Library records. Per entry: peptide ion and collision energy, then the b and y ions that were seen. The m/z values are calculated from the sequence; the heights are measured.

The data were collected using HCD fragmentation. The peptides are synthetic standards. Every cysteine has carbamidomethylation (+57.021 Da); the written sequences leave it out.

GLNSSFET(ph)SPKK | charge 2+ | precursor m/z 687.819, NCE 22
Masse 147.113 Int. 160 [y1]
Masse 171.113 Int. 100 [b2]
Masse 285.156 Int. 200 [b3]
Masse 372.188 Int. 200 [b4]
Masse 372.261 Int. 310 [y3]
Masse 459.220 Int. 100 [b5]
Masse 459.293 Int. 300 [y4]
Masse 545.744 Int. 150 [y9++]
Masse 602.766 Int. 1000 [y10++]
Masse 640.307 Int. 70 [y5]
Masse 769.349 Int. 150 [y6]
Masse 916.418 Int. 440 [y7]
Masse 1003.450 Int. 450 [y8]
Masse 1090.482 Int. 420 [y9]
Masse 1204.525 Int. 190 [y10]
Masse 1228.525 Int. 110 [b11]

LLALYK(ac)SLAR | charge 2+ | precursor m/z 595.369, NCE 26
Masse 175.119 Int. 60 [y1]
Masse 227.175 Int. 530 [b2]
Masse 246.156 Int. 120 [y2]
Masse 298.213 Int. 490 [b3]
Masse 359.240 Int. 40 [y3]
Masse 390.224 Int. 140 [y6++]
Masse 411.297 Int. 90 [b4]
Masse 446.272 Int. 230 [y4]
Masse 446.766 Int. 130 [y7++]
Masse 482.285 Int. 240 [y8++]
Masse 538.827 Int. 80 [y9++]
Masse 574.360 Int. 40 [b5]
Masse 616.378 Int. 330 [y5]
Masse 744.465 Int. 40 [b6]
Masse 779.441 Int. 720 [y6]
Masse 831.497 Int. 20 [b7]
Masse 892.525 Int. 430 [y7]
Masse 944.582 Int. 10 [b8]
Masse 963.562 Int. 1000 [y8]
Masse 1076.646 Int. 50 [y9]

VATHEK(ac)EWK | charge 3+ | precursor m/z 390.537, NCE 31
Masse 147.113 Int. 300 [y1]
Masse 171.113 Int. 70 [b2]
Masse 333.192 Int. 510 [y2]
Masse 419.209 Int. 80 [b7++]
Masse 449.725 Int. 1000 [y6++]
Masse 462.235 Int. 70 [y3]
Masse 500.248 Int. 330 [y7++]
Masse 535.767 Int. 300 [y8++]
Masse 538.262 Int. 100 [b5]
Masse 632.340 Int. 250 [y4]
Masse 708.367 Int. 20 [b6]
Masse 761.383 Int. 510 [y5]
Masse 898.442 Int. 250 [y6]
Masse 999.489 Int. 20 [y7]

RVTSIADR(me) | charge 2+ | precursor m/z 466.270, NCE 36
Masse 189.135 Int. 1000 [y1]
Masse 256.177 Int. 20 [b2]
Masse 304.162 Int. 20 [y2]
Masse 357.224 Int. 20 [b3]
Masse 375.199 Int. 50 [y3]
Masse 444.257 Int. 190 [b4]
Masse 488.283 Int. 50 [y4]
Masse 557.341 Int. 120 [b5]
Masse 575.315 Int. 110 [y5]
Masse 628.378 Int. 150 [b6]
Masse 676.362 Int. 350 [y6]
Masse 743.405 Int. 450 [b7]
Masse 775.431 Int. 200 [y7]

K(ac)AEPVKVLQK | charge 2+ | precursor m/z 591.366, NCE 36
Masse 147.113 Int. 450 [y1]
Masse 242.150 Int. 1000 [b2]
Masse 275.171 Int. 150 [y2]
Masse 284.160 Int. 100 [b5++]
Masse 371.193 Int. 860 [b3]
Masse 388.255 Int. 240 [y3]
Masse 397.742 Int. 30 [b7++]
Masse 406.274 Int. 190 [y7++]
Masse 468.245 Int. 40 [b4]
Masse 487.324 Int. 270 [y4]
Masse 506.314 Int. 10 [y9++]
Masse 567.314 Int. 130 [b5]
Masse 615.419 Int. 230 [y5]
Masse 695.409 Int. 50 [b6]
Masse 714.487 Int. 50 [y6]
Masse 794.477 Int. 200 [b7]
Masse 811.540 Int. 680 [y7]
Masse 907.561 Int. 110 [b8]
Masse 940.583 Int. 200 [y8]
Masse 1011.620 Int. 170 [y9]
Masse 1035.620 Int. 30 [b9]

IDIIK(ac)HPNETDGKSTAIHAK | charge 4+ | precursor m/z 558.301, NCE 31
Masse 147.113 Int. 310 [y1]
Masse 218.150 Int. 220 [y2]
Masse 229.118 Int. 770 [b2]
Masse 342.202 Int. 250 [b3]
Masse 355.209 Int. 240 [y3]
Masse 456.767 Int. 420 [y9++]
Masse 468.293 Int. 50 [y4]
Masse 490.251 Int. 70 [y14+++]
Masse 535.938 Int. 70 [y15+++]
Masse 539.330 Int. 150 [y5]
Masse 564.804 Int. 140 [y11++]
Masse 592.639 Int. 400 [y16+++]
Masse 629.325 Int. 60 [y12++]
Masse 630.334 Int. 600 [y17+++]
Masse 640.378 Int. 160 [y6]
Masse 668.029 Int. 750 [y18+++]
Masse 706.371 Int. 940 [y19+++]
Masse 727.410 Int. 580 [y7]
Masse 734.873 Int. 1000 [y14++]
Masse 803.403 Int. 540 [y15++]
Masse 846.434 Int. 140 [b15++]
Masse 888.455 Int. 620 [y16++]
Masse 912.526 Int. 50 [y9]
Masse 944.997 Int. 140 [y17++]

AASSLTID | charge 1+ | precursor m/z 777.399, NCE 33
Masse 143.081 Int. 1000 [b2]
Masse 230.114 Int. 659 [b3]
Masse 247.129 Int. 750 [y2]
Masse 317.146 Int. 523 [b4]
Masse 348.177 Int. 273 [y3]
Masse 430.230 Int. 568 [b5]
Masse 531.277 Int. 841 [b6]
Masse 644.361 Int. 136 [b7]

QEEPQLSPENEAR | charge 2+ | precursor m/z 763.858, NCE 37
Masse 175.119 Int. 130 [y1]
Masse 246.156 Int. 250 [y2]
Masse 258.108 Int. 260 [b2]
Masse 358.172 Int. 50 [y6++]
Masse 375.199 Int. 40 [y3]
Masse 387.151 Int. 230 [b3]
Masse 484.204 Int. 40 [b4]
Masse 489.242 Int. 190 [y4]
Masse 570.786 Int. 50 [y10++]
Masse 618.284 Int. 40 [y5]
Masse 715.337 Int. 840 [y6]
Masse 802.369 Int. 910 [y7]
Masse 915.453 Int. 540 [y8]
Masse 1043.512 Int. 150 [y9]
Masse 1140.564 Int. 1000 [y10]
Masse 1269.607 Int. 140 [y11]
Masse 1398.650 Int. 20 [y12]

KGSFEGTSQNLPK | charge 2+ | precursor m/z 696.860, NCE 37
Masse 147.113 Int. 200 [y1]
Masse 186.124 Int. 80 [b2]
Masse 244.166 Int. 1000 [y2]
Masse 273.156 Int. 40 [b3]
Masse 354.172 Int. 10 [b7++]
Masse 357.250 Int. 70 [y3]
Masse 420.224 Int. 30 [b4]
Masse 471.293 Int. 40 [y4]
Masse 518.738 Int. 20 [b10++]
Masse 549.267 Int. 90 [b5]
Masse 575.280 Int. 20 [b11++]
Masse 599.351 Int. 10 [y5]
Masse 606.288 Int. 30 [b6]
Masse 686.383 Int. 40 [y6]
Masse 707.336 Int. 90 [b7]
Masse 787.431 Int. 20 [y7]
Masse 794.368 Int. 80 [b8]
Masse 844.452 Int. 110 [y8]
Masse 922.427 Int. 140 [b9]
Masse 973.495 Int. 60 [y9]
Masse 1036.469 Int. 230 [b10]
Masse 1120.563 Int. 30 [y10]
Masse 1149.553 Int. 90 [b11]
Masse 1207.595 Int. 20 [y11]
Masse 1264.617 Int. 50 [y12]